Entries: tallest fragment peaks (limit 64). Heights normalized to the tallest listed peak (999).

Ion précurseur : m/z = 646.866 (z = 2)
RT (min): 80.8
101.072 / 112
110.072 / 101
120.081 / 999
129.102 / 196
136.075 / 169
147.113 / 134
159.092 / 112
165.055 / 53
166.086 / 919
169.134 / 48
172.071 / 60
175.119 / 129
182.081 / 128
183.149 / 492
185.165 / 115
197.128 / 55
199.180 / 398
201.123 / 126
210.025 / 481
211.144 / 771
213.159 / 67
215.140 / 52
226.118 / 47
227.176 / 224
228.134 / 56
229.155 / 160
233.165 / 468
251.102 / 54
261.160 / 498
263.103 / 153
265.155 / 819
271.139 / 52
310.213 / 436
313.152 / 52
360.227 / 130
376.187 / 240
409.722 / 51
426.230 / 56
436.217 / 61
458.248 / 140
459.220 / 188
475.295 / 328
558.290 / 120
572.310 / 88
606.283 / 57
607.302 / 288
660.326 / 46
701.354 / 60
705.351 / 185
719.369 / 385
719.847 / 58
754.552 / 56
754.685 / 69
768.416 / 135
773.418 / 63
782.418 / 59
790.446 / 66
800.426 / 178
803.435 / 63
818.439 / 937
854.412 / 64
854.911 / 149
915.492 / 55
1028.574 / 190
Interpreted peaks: y1 +F 166.09 | y2 +V 265.16 | y4 +PI 475.30 | b2 +IF 261.16 | b3 +V 360.23 | b7 719.37 | b8 +V 818.44 | b9 +P 915.49 | b10 +I 1028.57 | b8-H2O 800.43 | a2 233.17 | a8 790.45 | VP-CO internal 169.13 | PI-CO internal 183.15 | IV-CO internal 185.17 | VP internal 197.13 | PI internal 211.14 | IV internal 213.16 | QV internal 228.13 | VPI internal 310.21 | imm. Q 101.07 | imm. F 120.08
Potential peptides:
#1 IFVGSSQVPIVF - 0.99
Modifications: none; Calculated monoisotopic mass: 1291.7176 Da; Intensity explained: 61%; Bond coverage: 7 of 11; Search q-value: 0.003; Precursor neutral mass: 1291.717 Da; Specificity: one end was not made by the enzyme

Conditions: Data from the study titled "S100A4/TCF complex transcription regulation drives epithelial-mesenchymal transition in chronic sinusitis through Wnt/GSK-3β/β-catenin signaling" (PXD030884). Material from Homo sapiens was analysed. Experimental condition: material: nasal mucosa tissue; clinical group: chronic rhinosinusitis. Proteolytic enzyme: trypsin. Mass spectrometer: Q Exactive HF. Fragmentation method: HCD.